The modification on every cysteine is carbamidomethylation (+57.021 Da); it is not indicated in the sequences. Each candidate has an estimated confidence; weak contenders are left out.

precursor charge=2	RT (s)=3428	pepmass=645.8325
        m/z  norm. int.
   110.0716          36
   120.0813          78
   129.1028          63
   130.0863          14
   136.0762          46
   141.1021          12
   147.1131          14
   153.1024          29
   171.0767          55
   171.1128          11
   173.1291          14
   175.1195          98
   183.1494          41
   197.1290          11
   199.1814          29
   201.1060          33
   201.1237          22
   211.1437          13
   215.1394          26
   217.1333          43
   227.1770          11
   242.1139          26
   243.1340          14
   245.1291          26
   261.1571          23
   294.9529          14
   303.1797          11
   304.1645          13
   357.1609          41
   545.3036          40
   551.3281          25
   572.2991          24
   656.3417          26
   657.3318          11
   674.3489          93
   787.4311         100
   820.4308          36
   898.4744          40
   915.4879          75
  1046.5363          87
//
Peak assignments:
175.12: y1+
304.16: y2+
545.30: y4+
674.35: y5+
787.43: y6+
915.49: y7+
1046.54: y8+
572.30: y9++
245.13: b2+
656.34: y5-H2O+
657.33: y5-NH3+
898.47: y7-NH3+
217.13: a2+
215.14: internal IE-CO
243.13: internal IE
357.16: internal PMQ
120.08: F immonium
Possible peptides: {"FPMQIEQLER": "99%"}
Bonds covered: 8 of 9 | Residues the ladder does not order: Q7-L8

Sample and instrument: The sample was taken from Homo sapiens. Precursor fragmentation: HCD.